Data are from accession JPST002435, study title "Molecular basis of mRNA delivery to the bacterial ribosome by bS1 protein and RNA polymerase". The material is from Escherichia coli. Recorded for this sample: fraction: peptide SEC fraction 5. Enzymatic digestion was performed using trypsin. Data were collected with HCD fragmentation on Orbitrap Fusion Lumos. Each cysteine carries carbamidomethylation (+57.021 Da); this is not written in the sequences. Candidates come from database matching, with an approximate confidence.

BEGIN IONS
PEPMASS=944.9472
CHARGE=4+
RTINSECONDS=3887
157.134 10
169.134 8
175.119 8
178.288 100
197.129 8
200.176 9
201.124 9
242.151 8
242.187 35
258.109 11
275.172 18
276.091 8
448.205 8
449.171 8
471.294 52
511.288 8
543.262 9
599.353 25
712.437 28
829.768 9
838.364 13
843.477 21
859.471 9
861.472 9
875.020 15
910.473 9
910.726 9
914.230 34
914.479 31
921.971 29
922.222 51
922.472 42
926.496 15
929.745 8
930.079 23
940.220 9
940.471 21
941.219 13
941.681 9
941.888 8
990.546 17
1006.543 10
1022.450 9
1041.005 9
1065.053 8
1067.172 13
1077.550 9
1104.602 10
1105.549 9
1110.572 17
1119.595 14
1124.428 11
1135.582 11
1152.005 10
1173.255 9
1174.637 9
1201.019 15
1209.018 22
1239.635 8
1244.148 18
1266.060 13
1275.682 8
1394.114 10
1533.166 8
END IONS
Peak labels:
* 275.17 = y3
* 471.29 = y5
* 599.35 = y6
* 712.44 = y7
* 843.48 = y8
* 990.55 = y9
* 1119.60 = y10
* 1067.17 = y29+++
* 1209.02 = b22++
* 1394.11 = b25++
* 1533.17 = b27++
* 201.12 = y2-NH3
Plausible peptides:
* YSMPVPM[+15.9949]MNIIN[+0.9840]GGEHADNNVDIQEFMIQPVGAK	45%
* YSMPVPM[+15.9949]MN[+0.9840]IINGGEHADNNVDIQEFMIQPVGAK	10%
* YSMPVPM[+15.9949]MNIINGGEHADNN[+0.9840]VDIQEFMIQPVGAK	10%
* YSMPVPMM[+15.9949]NIINGGEHADNN[+0.9840]VDIQEFMIQPVGAK	10%
Neutral mass: 3775.760 Da